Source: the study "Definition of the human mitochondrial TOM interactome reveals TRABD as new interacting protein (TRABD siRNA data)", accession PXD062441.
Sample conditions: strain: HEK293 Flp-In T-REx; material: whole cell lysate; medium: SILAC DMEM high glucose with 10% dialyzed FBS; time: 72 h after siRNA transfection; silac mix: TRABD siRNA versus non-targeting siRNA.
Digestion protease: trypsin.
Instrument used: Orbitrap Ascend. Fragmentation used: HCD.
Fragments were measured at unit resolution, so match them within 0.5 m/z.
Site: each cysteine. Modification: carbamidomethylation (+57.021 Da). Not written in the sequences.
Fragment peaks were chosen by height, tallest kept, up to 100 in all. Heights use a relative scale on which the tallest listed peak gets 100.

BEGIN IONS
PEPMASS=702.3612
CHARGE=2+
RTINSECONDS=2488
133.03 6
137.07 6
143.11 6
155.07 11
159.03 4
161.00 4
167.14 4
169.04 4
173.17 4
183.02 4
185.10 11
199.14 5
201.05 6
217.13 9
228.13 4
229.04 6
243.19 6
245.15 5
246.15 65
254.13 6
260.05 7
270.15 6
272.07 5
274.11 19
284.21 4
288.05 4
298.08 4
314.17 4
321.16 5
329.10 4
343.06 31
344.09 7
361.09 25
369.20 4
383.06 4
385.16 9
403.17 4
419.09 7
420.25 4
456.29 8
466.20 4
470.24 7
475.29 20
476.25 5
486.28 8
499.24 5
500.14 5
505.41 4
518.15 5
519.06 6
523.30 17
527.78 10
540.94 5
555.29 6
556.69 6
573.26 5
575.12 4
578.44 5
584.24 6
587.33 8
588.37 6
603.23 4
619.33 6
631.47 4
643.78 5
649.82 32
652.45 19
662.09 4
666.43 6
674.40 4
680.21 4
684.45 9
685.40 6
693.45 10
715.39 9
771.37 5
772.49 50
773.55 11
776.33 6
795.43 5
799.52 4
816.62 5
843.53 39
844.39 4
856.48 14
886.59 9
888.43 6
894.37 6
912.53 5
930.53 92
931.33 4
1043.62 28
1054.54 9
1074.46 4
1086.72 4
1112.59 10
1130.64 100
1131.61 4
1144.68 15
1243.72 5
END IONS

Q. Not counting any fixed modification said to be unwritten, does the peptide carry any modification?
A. Yes, modified as follows: a heavy SILAC label on R13.

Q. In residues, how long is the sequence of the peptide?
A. 13 amino acid residues.

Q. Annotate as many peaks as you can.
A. a1 (133.03), y1-H2O (167.14), y1 (185.10), a2 (246.15), y2-H2O (254.13), b2 (274.11), b3-H2O (343.06), b3 (361.09), y3 (385.16), b4-H2O (456.29), y4 (486.28), y5 (587.33), precursor-H2O++ (693.45), y6 (715.39), y7 (772.49), y7 isotope (773.55), y8 (843.53), y8 isotope (844.39), y9-H2O (912.53), y9 (930.53), y9 isotope (931.33), y10 (1043.62), y11-H2O (1112.59), y11 (1130.64), y11 isotope (1131.61), y12 (1243.72)

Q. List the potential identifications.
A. CLSLSAGQTTLSR(+10)
Match confidence: 99%